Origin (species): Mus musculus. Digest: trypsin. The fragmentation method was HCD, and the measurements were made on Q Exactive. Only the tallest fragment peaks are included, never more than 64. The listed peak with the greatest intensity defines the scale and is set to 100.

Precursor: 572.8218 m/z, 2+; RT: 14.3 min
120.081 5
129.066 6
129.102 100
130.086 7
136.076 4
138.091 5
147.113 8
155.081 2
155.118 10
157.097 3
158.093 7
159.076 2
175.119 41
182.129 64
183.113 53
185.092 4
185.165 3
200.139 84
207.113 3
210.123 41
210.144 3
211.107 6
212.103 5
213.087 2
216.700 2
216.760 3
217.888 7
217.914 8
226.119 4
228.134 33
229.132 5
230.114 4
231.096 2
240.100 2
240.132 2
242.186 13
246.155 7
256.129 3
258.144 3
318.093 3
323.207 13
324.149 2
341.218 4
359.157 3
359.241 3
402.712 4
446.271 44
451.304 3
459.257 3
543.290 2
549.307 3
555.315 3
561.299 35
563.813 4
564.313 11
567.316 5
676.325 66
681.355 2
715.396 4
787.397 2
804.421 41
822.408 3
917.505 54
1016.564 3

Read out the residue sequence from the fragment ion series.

Taking the precursor at m/z 572.8218 with its charge of 2+, we get a neutral mass of 1143.629 Da.

y-ion series, C-terminus onward, starting at 19.018 (water plus a proton):
y1 175.119: +156.101 = R
y2 246.155: +71.036 = A
y3 359.241: +113.086 = L/I
y4 446.271: +87.030 = S
y5 561.299: +115.028 = D
y6 676.325: +115.026 = D
y7 804.421: +128.096 = K
y8 917.505: +113.084 = L/I
y9 1016.564: +99.059 = V
Delta (MH+ - last y): 128.07 = Q

b ions, from the N-terminus, starting at a proton (1.007):
b2 228.134: +227.127 = a gap that could be A + R, or L/I + N, or Q + V
b3 341.218: +113.084 = L/I

The assignment is QVLKDDSLAR, and calculation gives its mass as 1143.625 Da. Telling L from I takes more than these masses.

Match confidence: 99%
Ions assigned: 158.093 [y1-NH3]; 175.119 [y1]; 200.139 [a2]; 210.123 [b2-H2O]; 211.107 [b2-NH3]; 228.134 [b2]; 229.132 [y2-NH3]; 242.186 [int. LK]; 246.155 [y2]; 318.093 [int. DDS]; 323.207 [b3-H2O]; 341.218 [b3]; 359.157 [int. KDD]; 359.241 [y3]; 402.712 [y7++]; 446.271 [y4]; 451.304 [b4-H2O]; 459.257 [y8++]; 543.290 [y5-H2O]; 561.299 [y5]; 563.813 [prec-H2O++]; 567.316 [b5-NH3]; 676.325 [y6]; 681.355 [b6-H2O]; 787.397 [y7-NH3]; 804.421 [y7]; 917.505 [y8]; 1016.564 [y9]